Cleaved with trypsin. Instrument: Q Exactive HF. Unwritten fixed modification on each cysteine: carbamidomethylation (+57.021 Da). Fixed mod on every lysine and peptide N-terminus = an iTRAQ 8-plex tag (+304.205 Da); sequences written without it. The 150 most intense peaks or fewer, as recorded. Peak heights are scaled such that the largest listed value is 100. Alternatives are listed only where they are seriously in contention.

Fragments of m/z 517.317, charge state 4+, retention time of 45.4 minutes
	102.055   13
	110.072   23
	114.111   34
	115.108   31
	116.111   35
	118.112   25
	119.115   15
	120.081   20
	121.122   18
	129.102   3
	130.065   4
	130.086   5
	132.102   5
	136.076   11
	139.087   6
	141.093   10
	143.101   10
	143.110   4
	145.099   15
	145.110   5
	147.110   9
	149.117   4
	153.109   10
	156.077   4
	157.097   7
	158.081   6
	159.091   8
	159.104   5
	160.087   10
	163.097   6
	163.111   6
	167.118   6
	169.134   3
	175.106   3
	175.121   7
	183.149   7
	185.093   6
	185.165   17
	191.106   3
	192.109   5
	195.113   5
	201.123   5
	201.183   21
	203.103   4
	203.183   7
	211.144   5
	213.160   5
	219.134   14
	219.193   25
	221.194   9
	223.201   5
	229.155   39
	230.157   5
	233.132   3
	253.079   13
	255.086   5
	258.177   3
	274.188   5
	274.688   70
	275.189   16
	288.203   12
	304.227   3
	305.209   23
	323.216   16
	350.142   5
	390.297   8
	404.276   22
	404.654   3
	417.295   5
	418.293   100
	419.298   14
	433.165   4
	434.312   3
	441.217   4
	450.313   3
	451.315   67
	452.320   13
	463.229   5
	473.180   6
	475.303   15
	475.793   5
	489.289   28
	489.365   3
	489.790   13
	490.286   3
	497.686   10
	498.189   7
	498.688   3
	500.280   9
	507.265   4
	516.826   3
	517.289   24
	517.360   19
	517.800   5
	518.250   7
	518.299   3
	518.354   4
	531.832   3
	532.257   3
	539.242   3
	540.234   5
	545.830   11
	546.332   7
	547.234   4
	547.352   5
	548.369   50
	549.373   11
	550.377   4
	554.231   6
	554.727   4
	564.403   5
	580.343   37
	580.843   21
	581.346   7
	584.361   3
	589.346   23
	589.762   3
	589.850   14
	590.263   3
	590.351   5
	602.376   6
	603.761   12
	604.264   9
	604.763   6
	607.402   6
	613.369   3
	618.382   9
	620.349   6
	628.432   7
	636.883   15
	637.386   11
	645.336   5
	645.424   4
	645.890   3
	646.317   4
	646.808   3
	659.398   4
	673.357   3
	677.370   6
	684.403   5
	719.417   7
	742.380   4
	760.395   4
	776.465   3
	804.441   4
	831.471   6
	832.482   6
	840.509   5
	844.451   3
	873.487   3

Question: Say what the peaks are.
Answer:
y1: 451.315
y2: 548.369
y2++: 274.688
b1: 418.293
b3: 628.432
b5: 840.509
b6++: 489.289
b7++: 545.830
b8++: 589.346
b9++: 645.890
y3-H2O: 659.398
b8-H2O++: 580.343
b9-H2O++: 636.883
a1: 390.297
int. PL-CO: 183.149
int. IV-CO: 185.165
int. IS: 201.123
int. PL: 211.144
int. IV: 213.160
int. PDH: 350.142
int. LPDH: 463.229
Imm-E: 102.055
Imm-H: 110.072
whole tag: 305.209
reporter: 114.111
reporter: 115.108
reporter: 116.111
reporter: 118.112
reporter: 119.115
reporter: 121.122
y2++ 13C: 275.189
b1 13C: 419.298
y1 13C: 452.320
b6++ 13C: 489.790
b6++ 13C2: 490.286
b7++ 13C: 546.332
y2 13C: 549.373
y2 13C2: 550.377
b8-H2O++ 13C: 580.843
b8-H2O++ 13C2: 581.346
b8++ 13C: 589.850
b8++ 13C2: 590.351
b9-H2O++ 13C: 637.386

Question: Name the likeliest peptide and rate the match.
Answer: IPLPDHISIVEPK (firm, 99%)

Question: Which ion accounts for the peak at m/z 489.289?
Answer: mz=489.289; ion=b6++; description=the first 6 residues (IPLPDH), charge 2+

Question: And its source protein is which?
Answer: 40S ribosomal protein S3 (C7M84_019115, A0A423SFL3), residues 224 to 236.